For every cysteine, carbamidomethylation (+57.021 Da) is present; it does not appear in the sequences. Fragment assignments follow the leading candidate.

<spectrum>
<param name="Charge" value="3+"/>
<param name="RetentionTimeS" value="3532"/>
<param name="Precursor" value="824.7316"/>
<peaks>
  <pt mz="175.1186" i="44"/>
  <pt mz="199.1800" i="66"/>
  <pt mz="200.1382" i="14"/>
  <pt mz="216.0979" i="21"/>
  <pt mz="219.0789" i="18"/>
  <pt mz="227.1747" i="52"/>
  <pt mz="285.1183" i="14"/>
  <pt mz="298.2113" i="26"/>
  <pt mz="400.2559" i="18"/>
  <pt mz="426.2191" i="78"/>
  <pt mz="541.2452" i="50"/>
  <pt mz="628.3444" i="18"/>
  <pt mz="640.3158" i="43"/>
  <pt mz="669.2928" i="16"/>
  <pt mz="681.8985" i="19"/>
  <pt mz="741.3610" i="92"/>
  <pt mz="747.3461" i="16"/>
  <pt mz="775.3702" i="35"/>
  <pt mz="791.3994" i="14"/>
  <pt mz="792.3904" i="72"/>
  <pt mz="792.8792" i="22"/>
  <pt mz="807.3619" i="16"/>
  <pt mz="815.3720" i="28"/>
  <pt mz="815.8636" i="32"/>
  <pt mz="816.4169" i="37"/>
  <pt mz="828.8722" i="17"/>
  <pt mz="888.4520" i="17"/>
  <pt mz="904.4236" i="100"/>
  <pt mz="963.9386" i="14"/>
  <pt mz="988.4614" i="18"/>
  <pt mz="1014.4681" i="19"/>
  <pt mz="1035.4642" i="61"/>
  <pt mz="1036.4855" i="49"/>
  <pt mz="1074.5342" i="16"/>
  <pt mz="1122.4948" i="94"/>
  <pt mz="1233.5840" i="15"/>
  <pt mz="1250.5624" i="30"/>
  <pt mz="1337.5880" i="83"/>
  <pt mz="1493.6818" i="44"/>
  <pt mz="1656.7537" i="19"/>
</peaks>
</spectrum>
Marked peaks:
m/z 175.1186: y1
m/z 426.2191: y4
m/z 541.2452: y5
m/z 640.3158: y6
m/z 741.3610: y7
m/z 904.4236: y8
m/z 1035.4642: y9
m/z 1122.4948: y10
m/z 1250.5624: y11
m/z 1337.5880: y12
m/z 669.2928: y12²⁺
m/z 1493.6818: y14
m/z 747.3461: y14²⁺
m/z 828.8722: y15²⁺
m/z 963.9386: y19²⁺
m/z 1014.4681: y20²⁺
m/z 227.1747: b2
m/z 298.2113: b3
m/z 199.1800: a2
m/z 216.0979: int. SQ
m/z 219.0789: int. AM[Oxidation]
Rank 1: ILAM[Oxidation]TGAAAYGVSQSMYTVDGGHR
Certainty: 0.90
Other contenders: nothing close
PTMs: oxidation on M4 | Chemical formula: C105H166N30O35S2 | Monoisotopic mass: 2471.1573 Da | Precursor mass error: +6.3 ppm | Matched intensity: 68% | Cleavages seen: 16 of 23 | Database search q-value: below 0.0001 | Precursor neutral mass: 2471.173 Da | Order taken from the database: G6-A9, G11-V12, G21-H23

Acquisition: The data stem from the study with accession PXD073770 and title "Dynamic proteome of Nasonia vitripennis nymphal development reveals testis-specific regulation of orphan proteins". The sample analysed here came from Nasonia vitripennis. Protease used: trypsin. These spectra were measured on Q Exactive HF.